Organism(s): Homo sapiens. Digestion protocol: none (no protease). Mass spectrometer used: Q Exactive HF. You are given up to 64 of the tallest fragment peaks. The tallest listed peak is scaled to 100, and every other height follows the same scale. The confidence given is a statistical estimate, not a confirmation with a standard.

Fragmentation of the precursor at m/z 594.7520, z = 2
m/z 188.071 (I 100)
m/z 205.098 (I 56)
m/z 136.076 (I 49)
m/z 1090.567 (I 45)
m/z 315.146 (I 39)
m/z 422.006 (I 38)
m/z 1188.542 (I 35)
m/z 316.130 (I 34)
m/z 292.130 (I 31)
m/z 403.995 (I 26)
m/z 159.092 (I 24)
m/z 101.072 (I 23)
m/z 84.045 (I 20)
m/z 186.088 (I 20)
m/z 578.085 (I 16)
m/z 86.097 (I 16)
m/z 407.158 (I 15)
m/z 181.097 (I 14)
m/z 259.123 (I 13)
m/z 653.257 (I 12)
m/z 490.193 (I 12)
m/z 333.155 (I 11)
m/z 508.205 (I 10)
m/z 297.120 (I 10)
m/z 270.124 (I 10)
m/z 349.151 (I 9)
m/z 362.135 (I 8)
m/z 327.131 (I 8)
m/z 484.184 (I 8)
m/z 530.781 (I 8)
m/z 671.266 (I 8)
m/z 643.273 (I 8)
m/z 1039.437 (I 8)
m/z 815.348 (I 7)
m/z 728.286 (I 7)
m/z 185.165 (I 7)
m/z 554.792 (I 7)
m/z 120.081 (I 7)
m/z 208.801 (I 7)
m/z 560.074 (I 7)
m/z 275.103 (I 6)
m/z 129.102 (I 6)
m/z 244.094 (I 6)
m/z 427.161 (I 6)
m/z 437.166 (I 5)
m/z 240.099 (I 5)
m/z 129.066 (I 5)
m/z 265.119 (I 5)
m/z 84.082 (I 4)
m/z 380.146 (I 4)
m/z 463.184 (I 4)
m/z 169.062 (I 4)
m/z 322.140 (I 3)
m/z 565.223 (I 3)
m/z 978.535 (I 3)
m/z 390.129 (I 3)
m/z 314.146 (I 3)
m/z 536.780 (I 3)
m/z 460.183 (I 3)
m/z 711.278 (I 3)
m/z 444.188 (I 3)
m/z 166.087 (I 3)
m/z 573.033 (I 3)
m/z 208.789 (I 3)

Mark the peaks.
y1 +W (205.10); y2 +Q (333.16); b2 +YQ (292.13); b3 +D (407.16); b4 +T (508.21); b5 +Y (671.27); b6 +G (728.29); y2-18 (315.15); y2-17 (316.13); y3-17 (444.19); b2-17 (275.10); b3-17 (390.13); b4-18 (490.19); b5-18 (653.26); a5 (643.27); int. GQQ (314.15); int. TYG (322.14); int. YGQ (349.15); int. DTY-18 (362.14); int. DTY (380.15); int. DTYG (437.17); imm(Q-17) (84.05); imm(Q) (101.07); imm(Y) (136.08); imm(W) (159.09)

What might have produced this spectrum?
1) YQDTYGQQW (prob. 0.99)

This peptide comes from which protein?
Heterogeneous nuclear ribonucleoprotein R (HNRNPR, O43390), residues 624 to 632.

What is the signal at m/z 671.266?
m/z 671.266 is labelled b5, which refers to the first 5 residues (YQDTY), charge 1+.